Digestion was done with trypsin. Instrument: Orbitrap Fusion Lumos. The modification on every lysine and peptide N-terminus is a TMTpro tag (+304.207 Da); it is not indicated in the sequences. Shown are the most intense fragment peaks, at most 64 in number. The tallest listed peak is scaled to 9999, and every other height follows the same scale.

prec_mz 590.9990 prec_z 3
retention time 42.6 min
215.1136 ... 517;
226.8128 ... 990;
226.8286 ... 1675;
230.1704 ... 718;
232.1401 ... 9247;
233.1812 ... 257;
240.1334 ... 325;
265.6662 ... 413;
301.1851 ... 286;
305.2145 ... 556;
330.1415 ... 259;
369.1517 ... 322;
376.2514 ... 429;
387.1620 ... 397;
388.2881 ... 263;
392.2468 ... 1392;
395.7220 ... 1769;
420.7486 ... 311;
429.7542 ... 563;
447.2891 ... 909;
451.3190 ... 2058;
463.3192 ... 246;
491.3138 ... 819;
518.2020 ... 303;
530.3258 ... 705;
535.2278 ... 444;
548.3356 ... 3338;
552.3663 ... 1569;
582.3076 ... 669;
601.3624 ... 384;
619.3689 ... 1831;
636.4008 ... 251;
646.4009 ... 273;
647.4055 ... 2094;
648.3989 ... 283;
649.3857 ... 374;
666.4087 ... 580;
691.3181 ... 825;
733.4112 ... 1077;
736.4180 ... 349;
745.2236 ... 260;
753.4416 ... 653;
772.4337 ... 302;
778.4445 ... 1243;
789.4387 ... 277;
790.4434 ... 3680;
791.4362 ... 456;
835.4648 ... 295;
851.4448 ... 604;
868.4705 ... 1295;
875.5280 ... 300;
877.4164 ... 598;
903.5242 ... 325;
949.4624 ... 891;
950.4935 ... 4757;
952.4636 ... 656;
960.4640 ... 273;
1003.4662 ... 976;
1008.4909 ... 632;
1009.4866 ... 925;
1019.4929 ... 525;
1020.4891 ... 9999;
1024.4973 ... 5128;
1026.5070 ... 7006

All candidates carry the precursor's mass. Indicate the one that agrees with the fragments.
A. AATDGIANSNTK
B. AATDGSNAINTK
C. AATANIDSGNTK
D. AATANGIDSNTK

D; AATANGIDSNTK.

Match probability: 99%
Identified fragments:
m/z 305.2145: intact tag
m/z 376.2514: b(1)
m/z 447.2891: b(2)
m/z 451.3190: y(1)
m/z 530.3258: b(3)-H2O
m/z 548.3356: b(3)
m/z 552.3663: y(2)
m/z 601.3624: b(4)-H2O
m/z 619.3689: b(4)
m/z 648.3989: y(3)-H2O
m/z 649.3857: y(3)-NH3
m/z 666.4087: y(3)
m/z 733.4112: b(5)
m/z 736.4180: y(4)-NH3
m/z 753.4416: y(4)
m/z 772.4337: b(6)-H2O
m/z 790.4434: b(6)
m/z 851.4448: y(5)-NH3
m/z 868.4705: y(5)
m/z 875.5280: a(7)
m/z 903.5242: b(7)